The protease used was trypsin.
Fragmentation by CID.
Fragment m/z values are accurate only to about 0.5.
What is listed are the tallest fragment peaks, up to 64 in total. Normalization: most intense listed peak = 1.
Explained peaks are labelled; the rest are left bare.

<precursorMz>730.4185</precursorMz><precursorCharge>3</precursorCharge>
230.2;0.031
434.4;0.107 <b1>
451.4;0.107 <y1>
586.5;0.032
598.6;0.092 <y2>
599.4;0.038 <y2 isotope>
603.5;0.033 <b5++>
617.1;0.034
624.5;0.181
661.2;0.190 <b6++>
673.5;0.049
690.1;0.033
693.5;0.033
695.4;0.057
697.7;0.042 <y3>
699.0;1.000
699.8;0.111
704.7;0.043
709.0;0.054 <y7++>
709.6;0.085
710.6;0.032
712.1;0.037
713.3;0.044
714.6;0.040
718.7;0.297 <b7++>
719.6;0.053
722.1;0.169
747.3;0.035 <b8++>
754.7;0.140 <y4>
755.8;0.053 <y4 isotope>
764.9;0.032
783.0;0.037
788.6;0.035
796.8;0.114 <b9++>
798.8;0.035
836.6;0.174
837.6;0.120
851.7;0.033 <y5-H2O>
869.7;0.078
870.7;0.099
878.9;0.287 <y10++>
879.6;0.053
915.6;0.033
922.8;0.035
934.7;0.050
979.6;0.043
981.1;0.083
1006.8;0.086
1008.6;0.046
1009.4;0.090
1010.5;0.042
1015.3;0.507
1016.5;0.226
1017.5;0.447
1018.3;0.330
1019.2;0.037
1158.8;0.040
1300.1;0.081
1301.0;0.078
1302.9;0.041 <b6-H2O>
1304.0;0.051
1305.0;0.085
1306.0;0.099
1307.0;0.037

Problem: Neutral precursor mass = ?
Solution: By the relation M = (m/z − 1.00728) × 3, M is 2188.234 Da.

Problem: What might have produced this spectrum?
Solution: [TMTpro]-EPNQK[TMTpro]DDGVFK[TMTpro] (0.99)

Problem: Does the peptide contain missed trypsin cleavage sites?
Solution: n = 1; after K5.

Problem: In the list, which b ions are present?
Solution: b1, b5, b6, b7, b8 and b9.

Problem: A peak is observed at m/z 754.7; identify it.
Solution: m/z: 754.7 | Ion: y4 | Description: the last 4 residues (GVFK), charge 1+

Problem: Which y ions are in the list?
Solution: y1, y2, y3, y4, y7 and y10.